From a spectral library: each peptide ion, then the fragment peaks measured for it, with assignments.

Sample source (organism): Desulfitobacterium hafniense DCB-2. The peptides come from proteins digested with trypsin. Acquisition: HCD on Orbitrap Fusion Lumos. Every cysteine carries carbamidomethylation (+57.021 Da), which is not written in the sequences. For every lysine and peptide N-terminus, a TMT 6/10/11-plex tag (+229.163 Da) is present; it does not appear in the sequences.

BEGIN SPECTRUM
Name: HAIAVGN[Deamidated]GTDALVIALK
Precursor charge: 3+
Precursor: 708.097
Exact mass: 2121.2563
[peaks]
110.072 : 23 <Imm-H>
120.081 : 8
157.134 : 5 <int AI-CO>
178.251 : 17
185.129 : 6 <int AI>
185.165 : 11 <int LV-CO>
213.160 : 7 <int LV>
230.171 : 33 <intact tag>
256.093 : 7 <int N[Deamidated]GT-H2O>
262.182 : 7
274.104 : 5 <int N[Deamidated]GT>
276.180 : 6 <b3^2+>
288.120 : 6 <int TDA>
295.104 : 5
311.698 : 22 <b4^2+>
313.115 : 7
347.236 : 6
361.233 : 5 <b5^2+>
367.230 : 19 <b1>
371.121 : 10
376.277 : 79 <y1>
389.131 : 10 <int N[Deamidated]GTD>
389.744 : 8 <b6^2+>
398.168 : 8
409.217 : 7
410.132 : 8
422.713 : 15
423.214 : 20
428.143 : 16
438.268 : 36 <b2>
446.153 : 30
447.258 : 7 <b7^2+>
460.169 : 5
475.768 : 8 <b8^2+>
489.362 : 86 <y2>
495.222 : 6
499.180 : 6
517.191 : 10
517.288 : 8 <b9-H2O^2+>
526.292 : 7 <b9^2+>
545.222 : 6
551.353 : 53 <b3>
560.291 : 6
560.400 : 93 <y3>
574.801 : 25 <b10-H2O^2+>
583.806 : 97 <b10^2+>
605.328 : 6
610.320 : 9 <b11-H2O^2+>
616.259 : 6
619.325 : 45 <b11^2+>
622.390 : 91 <b4>
673.484 : 100 <y4>
675.869 : 6 <b12^2+>
693.462 : 6 <a5>
721.459 : 99 <b5>
748.467 : 6
772.553 : 41 <y5>
778.481 : 48 <b6>
885.638 : 9 <y6>
893.508 : 20 <b7>
950.528 : 11 <b8>
1166.605 : 20 <b10>
1237.642 : 29 <b11>
1350.725 : 11 <b12>
END SPECTRUM
How sure: 0.99

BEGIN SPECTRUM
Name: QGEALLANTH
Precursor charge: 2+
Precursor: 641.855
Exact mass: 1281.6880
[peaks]
110.072 : 39 <Imm-H>
156.078 : 75 <y1>
157.134 : 1 <int AL-CO>
167.094 : 2
171.077 : 1
173.151 : 2
178.252 : 1
182.057 : 2
185.129 : 2 <int AL>
186.088 : 2 <int AN>
193.109 : 1
195.089 : 4
196.073 : 3
211.120 : 2
216.099 : 2 <int NT>
221.104 : 2
222.088 : 2
223.084 : 1
230.171 : 14 <intact tag>
231.089 : 2
239.115 : 14 <y2-H2O>
247.198 : 2
257.126 : 18 <y2>
258.110 : 2 <int GEA>
292.106 : 1
293.090 : 2
308.170 : 2
330.236 : 6 <a1>
336.132 : 1
337.116 : 1
353.159 : 3 <y3-H2O>
354.143 : 5 <y3-NH3>
358.231 : 14 <b1>
364.713 : 2
371.169 : 5 <y3>
371.194 : 1 <int GEAL>
415.253 : 6 <b2>
424.196 : 2 <y4-H2O>
425.180 : 2 <y4-NH3>
442.207 : 4 <y4>
516.301 : 10 <a3>
538.265 : 1 <y5-NH3>
544.296 : 43 <b3>
555.291 : 1 <y5>
587.338 : 11 <a4>
598.307 : 1 <b4-NH3>
615.333 : 80 <b4>
633.342 : 3 <prec-NH3^2+>
700.423 : 18 <a5>
710.407 : 2 <b5-H2O>
727.425 : 1
728.417 : 100 <b5>
813.507 : 8 <a6>
841.502 : 47 <b6>
884.545 : 2 <a7>
912.539 : 26 <b7>
929.565 : 2
981.561 : 2
998.587 : 3 <a8>
1026.583 : 18 <b8>
1083.619 : 2
1099.635 : 2 <a9>
1109.619 : 2 <b9-H2O>
1127.629 : 2 <b9>
END SPECTRUM
How sure: 0.99

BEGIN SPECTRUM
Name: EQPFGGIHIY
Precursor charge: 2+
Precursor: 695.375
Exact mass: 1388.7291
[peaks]
110.072 : 88 <Imm-H>
120.081 : 9 <Imm-F>
136.076 : 4 <Imm-Y>
143.119 : 4
155.971 : 3
175.120 : 3
178.249 : 8
178.255 : 22
217.134 : 3
223.156 : 17 <int IH-CO>
230.171 : 35 <intact tag>
251.151 : 12 <int IH>
257.173 : 3
295.167 : 3 <y2>
301.209 : 3
315.261 : 10
331.220 : 3 <a1>
343.169 : 3
343.256 : 23
352.205 : 4
359.173 : 3 <int PFGG>
359.215 : 11 <b1>
376.278 : 12
386.300 : 4
414.294 : 32
429.268 : 9
432.227 : 4 <y3>
444.266 : 5
459.277 : 6 <a2>
466.299 : 3
468.306 : 3
487.274 : 41 <b2>
500.343 : 3
511.347 : 9
513.337 : 5
517.296 : 3
523.346 : 5
525.291 : 3
526.301 : 3
528.337 : 10
534.298 : 3
548.297 : 6 <b8^2+>
554.390 : 16
581.393 : 3
582.385 : 43
644.385 : 8
667.474 : 17
675.406 : 6
683.443 : 4
686.374 : 3 <prec-H2O^2+>
703.400 : 4 <a4>
731.397 : 9 <b4>
757.467 : 4
762.438 : 3
788.418 : 13 <b5>
817.444 : 11 <a6>
845.377 : 4
845.440 : 100 <b6>
848.483 : 4
858.518 : 4
876.480 : 10
930.529 : 48 <a7>
958.524 : 71 <b7>
1095.584 : 3 <b8>
END SPECTRUM
How sure: 0.99